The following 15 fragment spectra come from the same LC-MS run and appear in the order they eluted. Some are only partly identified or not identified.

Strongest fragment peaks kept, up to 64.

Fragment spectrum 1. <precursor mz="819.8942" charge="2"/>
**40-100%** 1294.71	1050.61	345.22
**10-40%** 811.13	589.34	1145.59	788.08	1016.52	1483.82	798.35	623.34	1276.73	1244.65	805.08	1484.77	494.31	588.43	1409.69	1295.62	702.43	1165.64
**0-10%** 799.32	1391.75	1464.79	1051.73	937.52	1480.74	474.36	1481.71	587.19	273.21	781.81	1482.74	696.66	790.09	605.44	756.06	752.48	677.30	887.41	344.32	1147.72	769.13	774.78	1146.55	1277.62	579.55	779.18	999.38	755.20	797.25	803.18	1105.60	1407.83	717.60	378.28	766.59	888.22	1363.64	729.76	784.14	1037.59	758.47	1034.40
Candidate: (+229.16)-N(+0.98)EDLNAEEVYGR, 98%
Fragment assignments: 345.22 -> b1; 378.28 -> y3-NH3; 474.36 -> b2; 494.31 -> y4; 589.34 -> b3; 605.44 -> y5-H2O; 623.34 -> y5; 702.43 -> b4; 752.48 -> y6; 798.35 -> b5-H2O; 799.32 -> b5-H2O M+1; 811.13 -> precursor-H2O++; 887.41 -> b6; 937.52 -> y8; 1016.52 -> b7; 1050.61 -> y9; 1051.73 -> y9 M+1; 1145.59 -> b8; 1146.55 -> b8 M+1; 1147.72 -> y10-H2O; 1165.64 -> y10; 1244.65 -> b9; 1276.73 -> y11-H2O; 1294.71 -> y11; 1295.62 -> y11 M+1; 1407.83 -> b10; 1464.79 -> b11

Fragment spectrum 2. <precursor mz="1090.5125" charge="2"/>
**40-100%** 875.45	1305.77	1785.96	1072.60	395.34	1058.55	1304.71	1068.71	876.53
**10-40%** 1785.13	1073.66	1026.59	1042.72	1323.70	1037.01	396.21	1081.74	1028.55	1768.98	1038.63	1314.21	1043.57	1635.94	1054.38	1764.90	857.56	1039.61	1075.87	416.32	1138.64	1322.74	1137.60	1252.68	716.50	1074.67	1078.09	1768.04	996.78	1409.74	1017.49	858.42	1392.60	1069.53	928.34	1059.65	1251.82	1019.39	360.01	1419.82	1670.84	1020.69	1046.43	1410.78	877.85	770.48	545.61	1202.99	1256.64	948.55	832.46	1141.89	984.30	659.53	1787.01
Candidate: (+229.16)-GEENTDYVNASFIDGYR as its M+1 isotope, 95%
Fragment assignments: 395.34 -> y3; 396.21 -> y3 M+1; 416.32 -> b2; 545.61 -> b3; 659.53 -> b4; 770.48 -> y6; 857.56 -> y7 or b6-H2O; 875.45 -> b6; 876.53 -> b6 M+1; 928.34 -> y8; 1020.69 -> b7-H2O; 1038.63 -> b7; 1039.61 -> b7 M+1; 1042.72 -> y9; 1043.57 -> y9 M+1; 1137.60 -> b8; 1141.89 -> y10; 1251.82 -> b9; 1304.71 -> y11; 1305.77 -> b10-NH3; 1322.74 -> b10; 1392.60 -> b11-NH3; 1409.74 -> b11; 1410.78 -> b11 M+1; 1419.82 -> y12; 1768.04 -> b14-NH3; 1785.13 -> b14

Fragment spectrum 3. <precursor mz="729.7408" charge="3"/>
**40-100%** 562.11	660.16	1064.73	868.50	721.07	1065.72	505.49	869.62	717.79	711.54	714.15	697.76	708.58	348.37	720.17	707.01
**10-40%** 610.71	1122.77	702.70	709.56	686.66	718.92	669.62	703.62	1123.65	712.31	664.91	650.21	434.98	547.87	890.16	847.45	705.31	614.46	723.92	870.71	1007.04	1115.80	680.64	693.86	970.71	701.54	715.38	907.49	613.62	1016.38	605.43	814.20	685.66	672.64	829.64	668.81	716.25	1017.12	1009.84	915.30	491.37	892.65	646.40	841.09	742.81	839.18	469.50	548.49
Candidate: (+229.16)-RPPDNEALPVPFLHAQR as its M+1 isotope, 95%
Fragment assignments: 348.37 -> b4++; 434.98 -> y7++; 505.49 -> b7++; 562.11 -> b8++; 610.71 -> b9++; 660.16 -> b10++; 708.58 -> b11++; 868.50 -> y7; 907.49 -> b14++; 1007.04 -> b16++; 1064.73 -> y9; 1065.72 -> y9 M+1; 1122.77 -> b8; 1123.65 -> b8 M+1

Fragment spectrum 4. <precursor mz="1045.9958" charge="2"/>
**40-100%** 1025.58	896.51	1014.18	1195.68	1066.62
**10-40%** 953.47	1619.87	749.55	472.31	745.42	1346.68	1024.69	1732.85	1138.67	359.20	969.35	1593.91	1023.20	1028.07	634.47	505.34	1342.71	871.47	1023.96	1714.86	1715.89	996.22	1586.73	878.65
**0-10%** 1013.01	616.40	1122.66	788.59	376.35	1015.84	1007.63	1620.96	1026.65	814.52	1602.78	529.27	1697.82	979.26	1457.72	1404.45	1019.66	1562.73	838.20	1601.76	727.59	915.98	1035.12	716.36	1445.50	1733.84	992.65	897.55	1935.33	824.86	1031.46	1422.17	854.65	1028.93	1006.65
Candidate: (+229.16)-ELGSEC(+47.98)GIEFDEEK(+229.16), 85%
Fragment assignments: 359.20 -> b1; 376.35 -> y1; 472.31 -> b2; 505.34 -> y2; 529.27 -> b3; 616.40 -> b4; 634.47 -> y3; 727.59 -> b5-H2O; 745.42 -> b5; 749.55 -> y4; 896.51 -> y5 or b6; 953.47 -> b7; 1007.63 -> y6-H2O; 1025.58 -> y6; 1026.65 -> y6 M+1; 1066.62 -> b8; 1138.67 -> y7; 1195.68 -> y8; 1342.71 -> b10; 1346.68 -> y9; 1562.73 -> y11; 1586.73 -> b12; 1601.76 -> y12-H2O; 1602.78 -> y12-NH3; 1619.87 -> y12; 1620.96 -> y12 M+1; 1697.82 -> b13-H2O; 1714.86 -> y13-H2O; 1732.85 -> y13; 1733.84 -> y13 M+1

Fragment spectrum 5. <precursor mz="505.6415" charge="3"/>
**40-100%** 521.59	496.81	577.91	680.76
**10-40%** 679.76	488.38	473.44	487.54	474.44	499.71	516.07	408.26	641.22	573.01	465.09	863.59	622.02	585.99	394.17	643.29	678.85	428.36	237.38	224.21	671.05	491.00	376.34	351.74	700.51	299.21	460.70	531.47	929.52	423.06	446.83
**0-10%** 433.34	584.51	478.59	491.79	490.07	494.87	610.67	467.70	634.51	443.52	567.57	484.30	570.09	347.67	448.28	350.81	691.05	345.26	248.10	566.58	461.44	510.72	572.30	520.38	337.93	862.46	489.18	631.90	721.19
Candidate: (+229.16)-SR(+0.98)LLPNMPK(+229.16), 40%
Fragment assignments: 350.81 -> b4++; 376.34 -> y1; 408.26 -> y5++; 465.09 -> y6++; 473.44 -> y2; 499.71 -> precursor-H2O+++; 521.59 -> y7++; 700.51 -> b4

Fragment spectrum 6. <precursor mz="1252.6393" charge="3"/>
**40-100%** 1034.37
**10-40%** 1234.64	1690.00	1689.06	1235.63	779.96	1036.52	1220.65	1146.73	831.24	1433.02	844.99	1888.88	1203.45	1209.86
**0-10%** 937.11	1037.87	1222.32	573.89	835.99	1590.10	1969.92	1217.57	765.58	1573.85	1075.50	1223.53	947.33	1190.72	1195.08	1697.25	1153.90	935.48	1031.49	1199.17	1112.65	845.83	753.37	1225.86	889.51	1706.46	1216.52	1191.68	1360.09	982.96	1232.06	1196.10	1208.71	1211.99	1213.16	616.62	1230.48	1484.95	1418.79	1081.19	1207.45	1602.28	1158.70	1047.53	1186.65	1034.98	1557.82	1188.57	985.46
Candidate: (+229.16)-DK(+229.16)ESLDPSNLMPPPNQTPSPDQPFTLSTSR as its M+1 isotope, 90%
Fragment assignments: 573.89 -> b6++; 831.24 -> y15++ or b3; 835.99 -> b11-H2O++; 844.99 -> b11++; 937.11 -> y17++; 985.46 -> y18++; 1031.49 -> b5; 1034.37 -> y19++; 1036.52 -> y9; 1047.53 -> b15++; 1146.73 -> b6; 1225.86 -> b7-H2O; 1433.02 -> y13; 1557.82 -> b10; 1689.06 -> b11; 1690.00 -> b11 M+1; 1969.92 -> y18

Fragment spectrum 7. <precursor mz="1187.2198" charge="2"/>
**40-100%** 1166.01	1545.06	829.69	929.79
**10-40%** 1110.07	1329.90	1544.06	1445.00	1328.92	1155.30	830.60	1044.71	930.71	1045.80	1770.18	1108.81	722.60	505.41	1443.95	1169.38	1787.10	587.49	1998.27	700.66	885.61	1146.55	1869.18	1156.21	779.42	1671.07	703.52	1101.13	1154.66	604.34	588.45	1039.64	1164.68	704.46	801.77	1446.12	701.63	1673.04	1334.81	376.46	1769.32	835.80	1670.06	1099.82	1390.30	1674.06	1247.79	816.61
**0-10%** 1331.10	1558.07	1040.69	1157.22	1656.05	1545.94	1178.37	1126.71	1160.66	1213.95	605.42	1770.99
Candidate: (+229.16)-K(+229.16)LEPISSDDLLVVEK(+229.16) as its M+1 isotope, 99%
Fragment assignments: 376.46 -> y1; 505.41 -> y2; 587.49 -> b1 or y3-NH3; 700.66 -> b2; 703.52 -> y4; 722.60 -> b9++; 801.77 -> a3; 816.61 -> y5; 829.69 -> b3; 835.80 -> b11++; 929.79 -> y6; 930.71 -> y6 M+1; 1044.71 -> y7; 1108.81 -> b6-H2O; 1126.71 -> b6; 1213.95 -> b7; 1328.92 -> b8; 1443.95 -> b9; 1544.06 -> y12; 1545.06 -> y12 M+1; 1656.05 -> y13-NH3; 1670.06 -> b11; 1673.04 -> y13; 1674.06 -> y13 M+1; 1769.32 -> b12

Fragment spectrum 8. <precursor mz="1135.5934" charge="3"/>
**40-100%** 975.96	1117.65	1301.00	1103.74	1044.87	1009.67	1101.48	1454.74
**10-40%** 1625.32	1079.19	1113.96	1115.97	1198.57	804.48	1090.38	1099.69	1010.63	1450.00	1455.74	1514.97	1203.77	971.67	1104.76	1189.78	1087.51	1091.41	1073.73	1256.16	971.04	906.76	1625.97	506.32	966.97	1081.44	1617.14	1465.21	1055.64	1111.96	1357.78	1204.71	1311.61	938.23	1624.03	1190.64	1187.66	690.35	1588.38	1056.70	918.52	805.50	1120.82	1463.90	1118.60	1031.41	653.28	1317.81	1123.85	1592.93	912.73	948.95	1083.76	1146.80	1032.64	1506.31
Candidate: (+229.16)-FEFIQDESGGDK(+229.16)EFLGNLDNNSLK(+229.16) as its M+1 isotope, 95%
Fragment assignments: 506.32 -> b2; 653.28 -> b3; 690.35 -> y4; 804.48 -> y5; 805.50 -> y5 M+1; 906.76 -> b12++; 971.04 -> b13++; 975.96 -> y13++; 1009.67 -> b6; 1010.63 -> b6 M+1; 1044.87 -> b14++; 1090.38 -> y16++; 1101.48 -> b15++; 1120.82 -> b16-H2O++ or b7-H2O; 1146.80 -> y8; 1198.57 -> y18++; 1203.77 -> y9; 1204.71 -> y9 M+1; 1301.00 -> b19++; 1357.78 -> b20++; 1450.00 -> y22++; 1454.74 -> b11; 1455.74 -> b11 M+1; 1463.90 -> y11; 1592.93 -> y12

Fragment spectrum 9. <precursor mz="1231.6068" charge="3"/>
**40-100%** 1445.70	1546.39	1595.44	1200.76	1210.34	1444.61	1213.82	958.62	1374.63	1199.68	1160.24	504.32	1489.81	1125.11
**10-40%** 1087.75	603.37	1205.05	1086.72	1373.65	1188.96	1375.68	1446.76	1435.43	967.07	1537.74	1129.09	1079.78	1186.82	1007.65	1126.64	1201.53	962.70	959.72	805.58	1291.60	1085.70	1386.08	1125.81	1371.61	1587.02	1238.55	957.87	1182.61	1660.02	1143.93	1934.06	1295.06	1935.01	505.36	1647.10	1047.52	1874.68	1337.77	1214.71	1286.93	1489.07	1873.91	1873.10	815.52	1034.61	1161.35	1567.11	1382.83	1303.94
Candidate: (+229.16)-YM(+15.99)NC(+57.02)GQTC(+57.02)IAPDYILC(+57.02)EASLQNQIVQK(+229.16) as its M+1 isotope, 80% or (+229.16)-YM(+15.99)N(+0.98)C(+57.02)GQTC(+57.02)IAPDYILC(+57.02)EASLQNQIVQK(+229.16), 5%
Fragment assignments (top candidate): 504.32 -> y2; 505.36 -> y2 M+1; 603.37 -> y3; 957.87 -> b14-H2O++; 958.62 -> y6; 959.72 -> y6 M+1; 967.07 -> b14++; 1086.72 -> y7; 1160.24 -> y18++; 1182.61 -> y8-NH3; 1199.68 -> y8; 1295.06 -> b20-H2O++ or b20-NH3++; 1303.94 -> b20++; 1373.65 -> b9; 1444.61 -> b10; 1489.07 -> b23++; 1873.10 -> y14; 1873.91 -> y14 M+1

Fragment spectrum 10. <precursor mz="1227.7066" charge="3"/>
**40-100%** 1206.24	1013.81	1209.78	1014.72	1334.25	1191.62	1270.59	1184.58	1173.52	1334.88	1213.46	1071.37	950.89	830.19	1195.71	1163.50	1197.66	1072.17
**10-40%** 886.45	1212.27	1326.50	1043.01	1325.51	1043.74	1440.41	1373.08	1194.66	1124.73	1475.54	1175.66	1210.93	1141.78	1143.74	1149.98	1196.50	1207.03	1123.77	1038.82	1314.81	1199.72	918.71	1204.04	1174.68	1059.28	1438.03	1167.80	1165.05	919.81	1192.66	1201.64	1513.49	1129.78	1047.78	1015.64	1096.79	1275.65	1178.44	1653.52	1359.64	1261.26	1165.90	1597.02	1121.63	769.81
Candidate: (+229.16)-FIAK(+229.16)PC(+57.02)AIALN(+0.98)IQANGPQTAQPNAILEK(+229.16) as its M+1 isotope, 60% or (+229.16)-FIAK(+229.16)PC(+57.02)AIALNIQAN(+0.98)GPQTAQPNAILEK(+229.16) as its M+1 isotope, 10%
Fragment assignments (top candidate): 830.19 -> b11++; 886.45 -> b12++; 918.71 -> b4; 950.89 -> b13++; 1013.81 -> y7; 1014.72 -> y7 M+1; 1043.01 -> b15++; 1141.78 -> y8; 1175.66 -> b6; 1184.58 -> b18++; 1261.26 -> b20-H2O++; 1270.59 -> b20++; 1334.25 -> b21++; 1359.64 -> b8; 1475.54 -> b24++

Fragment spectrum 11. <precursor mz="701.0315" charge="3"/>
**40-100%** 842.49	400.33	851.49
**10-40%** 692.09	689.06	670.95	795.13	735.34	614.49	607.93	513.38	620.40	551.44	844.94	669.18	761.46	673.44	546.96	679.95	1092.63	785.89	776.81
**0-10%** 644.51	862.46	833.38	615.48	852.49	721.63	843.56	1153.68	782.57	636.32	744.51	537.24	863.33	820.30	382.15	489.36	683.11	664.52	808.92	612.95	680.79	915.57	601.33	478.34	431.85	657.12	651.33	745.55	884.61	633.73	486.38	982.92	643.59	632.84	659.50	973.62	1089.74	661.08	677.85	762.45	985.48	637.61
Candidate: (+229.16)-FTPSLDSDFTFTLPAGR, 99%
Fragment assignments: 400.33 -> y4; 431.85 -> y8++; 478.34 -> b2; 513.38 -> y5; 546.96 -> b8++; 614.49 -> y6; 615.48 -> y6 M+1; 620.40 -> b9++; 644.51 -> b4-H2O; 670.95 -> b10++; 735.34 -> b11-H2O++; 761.46 -> y7; 762.45 -> y7 M+1; 785.89 -> b12-H2O++; 795.13 -> b12++; 842.49 -> b13-H2O++; 851.49 -> b13++; 862.46 -> y8; 1092.63 -> b8

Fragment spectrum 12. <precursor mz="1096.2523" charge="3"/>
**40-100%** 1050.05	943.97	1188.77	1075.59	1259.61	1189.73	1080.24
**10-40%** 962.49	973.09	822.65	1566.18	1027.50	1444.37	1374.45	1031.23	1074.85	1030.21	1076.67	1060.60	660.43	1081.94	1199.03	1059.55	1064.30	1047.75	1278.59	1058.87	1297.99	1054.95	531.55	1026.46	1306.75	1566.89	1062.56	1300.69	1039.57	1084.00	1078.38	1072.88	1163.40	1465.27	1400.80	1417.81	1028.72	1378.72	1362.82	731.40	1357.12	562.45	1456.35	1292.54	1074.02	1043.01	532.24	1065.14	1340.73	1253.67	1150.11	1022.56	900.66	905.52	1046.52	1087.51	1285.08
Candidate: none found

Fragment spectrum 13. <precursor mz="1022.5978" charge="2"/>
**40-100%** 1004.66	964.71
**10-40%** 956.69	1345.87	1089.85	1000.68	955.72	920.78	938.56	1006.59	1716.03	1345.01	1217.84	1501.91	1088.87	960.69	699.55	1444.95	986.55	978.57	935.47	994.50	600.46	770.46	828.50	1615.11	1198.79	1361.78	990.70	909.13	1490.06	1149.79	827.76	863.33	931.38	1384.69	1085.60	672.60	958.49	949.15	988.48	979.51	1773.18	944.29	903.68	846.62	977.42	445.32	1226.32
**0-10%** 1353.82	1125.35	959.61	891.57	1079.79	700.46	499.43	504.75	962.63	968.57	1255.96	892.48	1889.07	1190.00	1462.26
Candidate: (+229.16)-VTLGVFIEQ(+0.98)PTPFLPR, 65%
Fragment assignments: 600.46 -> b4; 699.55 -> b5; 700.46 -> b5 M+1; 846.62 -> b6; 956.69 -> y8; 1085.60 -> y9; 1088.87 -> b8; 1198.79 -> y10; 1217.84 -> b9; 1345.87 -> y11; 1444.95 -> y12; 1501.91 -> y13; 1615.11 -> y14; 1716.03 -> y15; 1773.18 -> b14

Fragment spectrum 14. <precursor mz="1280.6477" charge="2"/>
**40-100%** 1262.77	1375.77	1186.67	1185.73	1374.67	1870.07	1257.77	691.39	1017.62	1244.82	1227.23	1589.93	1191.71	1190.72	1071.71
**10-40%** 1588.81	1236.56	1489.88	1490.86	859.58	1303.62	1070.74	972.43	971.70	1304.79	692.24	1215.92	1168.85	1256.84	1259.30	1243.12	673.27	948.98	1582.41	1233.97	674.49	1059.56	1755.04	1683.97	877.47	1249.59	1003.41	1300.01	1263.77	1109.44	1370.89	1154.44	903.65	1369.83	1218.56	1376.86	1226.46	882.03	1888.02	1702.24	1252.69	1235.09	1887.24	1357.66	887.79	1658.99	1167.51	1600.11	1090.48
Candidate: (+229.16)-ESLNAN(+0.98)IVDAINQAADC(+57.02)WGIR, 40% or (+229.16)-ESLN(+0.98)ANIVDAINQAADC(+57.02)WGIR, 30% or (+229.16)-ESLNANIVDAINQAADC(+57.02)WGIR as its M+1 isotope, 20%
Fragment assignments (top candidate): 673.27 -> b4 or y5-H2O; 691.39 -> y5; 692.24 -> y5 M+1; 859.58 -> b6; 877.47 -> y7; 972.43 -> b7; 1059.56 -> y9-NH3; 1071.71 -> b8; 1168.85 -> b9-H2O; 1186.67 -> b9; 1190.72 -> y10; 1257.77 -> b10; 1303.62 -> y11; 1304.79 -> y11 M+1; 1357.66 -> y12-NH3; 1370.89 -> b11; 1374.67 -> y12; 1489.88 -> y13; 1490.86 -> y13 M+1; 1588.81 -> y14; 1683.97 -> b14; 1755.04 -> b15; 1870.07 -> b16

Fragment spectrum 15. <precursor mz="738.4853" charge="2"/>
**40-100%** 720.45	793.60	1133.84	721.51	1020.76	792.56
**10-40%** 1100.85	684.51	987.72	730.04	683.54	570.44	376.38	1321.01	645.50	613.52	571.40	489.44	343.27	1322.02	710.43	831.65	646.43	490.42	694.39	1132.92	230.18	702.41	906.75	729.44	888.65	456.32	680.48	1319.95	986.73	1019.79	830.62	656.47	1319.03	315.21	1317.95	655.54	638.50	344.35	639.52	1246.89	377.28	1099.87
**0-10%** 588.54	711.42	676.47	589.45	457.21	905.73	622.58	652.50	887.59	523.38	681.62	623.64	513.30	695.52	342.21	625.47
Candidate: (+229.16)-ILN(+0.98)IFGVIK(+229.16), 95%
Fragment assignments: 343.27 -> b1; 376.38 -> y1; 377.28 -> y1 M+1; 456.32 -> b2; 489.44 -> y2; 570.44 -> y3-H2O; 588.54 -> y3; 645.50 -> y4; 684.51 -> b4; 729.44 -> precursor-H2O++; 792.56 -> y5; 831.65 -> b5; 887.59 -> y6-H2O; 888.65 -> b6; 905.73 -> y6; 987.72 -> b7; 1020.76 -> y7; 1100.85 -> b8; 1133.84 -> y8

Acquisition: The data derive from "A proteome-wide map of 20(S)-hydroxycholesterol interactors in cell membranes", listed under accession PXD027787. organism=Mus musculus. Sample conditions: strain: NIH3T3; material: cell lysate; extract: biotinylated 20(S)-hydroxycholesterol probe pulldown; method: TMT10plex labelling, real-time search. Cleavage enzyme: trypsin. Fragmentation by CID. Fragments were measured at unit resolution, so match them within 0.5 m/z.